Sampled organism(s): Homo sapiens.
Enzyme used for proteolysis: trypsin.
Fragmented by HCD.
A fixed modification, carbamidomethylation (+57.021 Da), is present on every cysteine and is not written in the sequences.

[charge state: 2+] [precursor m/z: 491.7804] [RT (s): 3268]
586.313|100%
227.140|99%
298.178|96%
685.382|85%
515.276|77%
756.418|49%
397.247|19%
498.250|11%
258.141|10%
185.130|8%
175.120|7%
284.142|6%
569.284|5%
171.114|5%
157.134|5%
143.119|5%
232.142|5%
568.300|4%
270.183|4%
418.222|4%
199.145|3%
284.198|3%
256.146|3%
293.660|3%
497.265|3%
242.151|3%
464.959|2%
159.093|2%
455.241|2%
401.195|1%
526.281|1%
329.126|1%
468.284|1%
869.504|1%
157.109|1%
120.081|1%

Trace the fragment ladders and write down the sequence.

With a charge of 2+, the precursor at m/z 491.7804 amounts to 981.546 Da as a neutral molecule.

We read the y series from the C-terminus, starting from water plus a proton (19.018):
y1 175.120: +156.102 = R
y2 232.142: +57.022 = G
y3 418.222: +186.080 = W
y4 515.276: +97.054 = P
y5 586.313: +71.037 = A
y6 685.382: +99.069 = V
y7 756.418: +71.036 = A
y8 869.504: +113.086 = L/I
Difference between MH+ and the last y ion: 113.05 = A with the terminal +42.01

b series, read from the N-terminus, starting from a proton (1.007):
b? 227.140: +226.133 = an open gap
b? 298.178: +71.038 = A
b? 397.247: +99.069 = V
b? 468.284: +71.037 = A

Answer: the peptide is [Acetyl]-ALAVAPWGR, with calculated mass 981.540 Da. The masses do not tell L from I, so that choice is not read from the ladders.

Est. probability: 99%
Peak annotations: 586.313 y5, 227.140 b2, 298.178 b3, 685.382 y6, 515.276 y4, 756.418 y7, 397.247 b4, 498.250 y4-NH3, 258.141 y4++, 185.130 int(LA), 175.120 y1, 284.142 int(PW), 569.284 y5-NH3, 171.114 int(AV), 157.134 int(LA-CO), 143.119 int(AV-CO), 232.142 y2, 270.183 a3, 418.222 y3, 199.145 a2, 284.198 int(LAV), 256.146 int(PW-CO), 293.660 y5++, 497.265 y4-H2O, 242.151 int(AVA), 159.093 imm(W), 401.195 y3-NH3, 468.284 b5, 869.504 y8, 157.109 y1-H2O